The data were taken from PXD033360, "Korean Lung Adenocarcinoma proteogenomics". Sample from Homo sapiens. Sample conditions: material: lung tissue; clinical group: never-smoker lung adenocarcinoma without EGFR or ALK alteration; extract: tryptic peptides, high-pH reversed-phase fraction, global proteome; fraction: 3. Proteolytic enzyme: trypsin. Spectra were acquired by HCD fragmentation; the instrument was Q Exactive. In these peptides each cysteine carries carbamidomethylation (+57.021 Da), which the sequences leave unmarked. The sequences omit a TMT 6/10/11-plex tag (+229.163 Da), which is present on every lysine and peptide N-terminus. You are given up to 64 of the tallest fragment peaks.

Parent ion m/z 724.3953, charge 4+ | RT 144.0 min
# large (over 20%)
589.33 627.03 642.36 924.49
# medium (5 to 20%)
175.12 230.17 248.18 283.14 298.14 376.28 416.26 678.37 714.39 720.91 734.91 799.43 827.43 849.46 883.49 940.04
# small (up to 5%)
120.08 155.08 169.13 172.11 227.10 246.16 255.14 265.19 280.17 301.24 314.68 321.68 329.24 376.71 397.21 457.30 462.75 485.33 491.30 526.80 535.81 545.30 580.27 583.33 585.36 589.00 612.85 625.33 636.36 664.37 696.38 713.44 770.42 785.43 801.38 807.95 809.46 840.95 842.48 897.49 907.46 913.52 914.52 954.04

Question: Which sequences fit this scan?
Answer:
  VQQELSRPGMLEM(+15.99)LLPGQPEAVAR | 0.90

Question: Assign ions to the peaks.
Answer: internal PG (155.08), y1 (175.12), internal PE (227.10), intact tag (230.17), y2 (246.16), internal PGQ (283.14), internal PEA (298.14), a1 (301.24), y6++ (321.68), b1 (329.24), y7-H2O++ (376.71), internal PEAV (397.21), y4 (416.26), b2 (457.30), y9++ (462.75), b7++ (535.81), y5 (545.30), internal PGQPEA (580.27), b3 (585.36), b9++ (612.85), y6-NH3 (625.33), y6 (642.36), b10++ (678.37), b4 (714.39), b11++ (734.91), y7 (770.42), b12++ (799.43), y8 (827.43), b6-NH3 (897.49), y9-NH3 (907.46), b6 (914.52), y9 (924.49)

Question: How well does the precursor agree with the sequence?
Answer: From the calculated m/z, 724.3912, an error of +5.7 ppm follows.

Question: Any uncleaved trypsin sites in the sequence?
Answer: Zero missed sites.

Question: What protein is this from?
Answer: Glutathione synthetase (GSS, P48637), residues 307 to 330.